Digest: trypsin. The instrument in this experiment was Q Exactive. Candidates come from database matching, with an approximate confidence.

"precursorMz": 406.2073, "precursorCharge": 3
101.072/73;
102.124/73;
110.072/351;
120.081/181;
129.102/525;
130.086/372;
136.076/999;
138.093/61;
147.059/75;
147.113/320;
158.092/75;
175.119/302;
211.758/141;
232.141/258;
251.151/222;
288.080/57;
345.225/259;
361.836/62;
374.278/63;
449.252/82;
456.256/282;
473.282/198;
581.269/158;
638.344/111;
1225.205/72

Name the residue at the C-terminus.
R (arginine).

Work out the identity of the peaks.
  101.072 imm. Q
  110.072 imm. H
  136.076 imm. Y
  158.092 y1-17
  175.119 y1
  232.141 y2
  251.151 b2
  345.225 y3
  456.256 y4-17
  473.282 y4
  581.269 b5

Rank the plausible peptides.
LHSQDYQIGR
Reliability: high, 99%

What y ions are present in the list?
y1, y2, y3 and y4.

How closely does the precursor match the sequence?
The m/z calculates to 406.2072, so the error is +0.4 ppm.

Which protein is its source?
Oligopeptide-binding protein OppA (oppA, P24141), residues 434 to 443.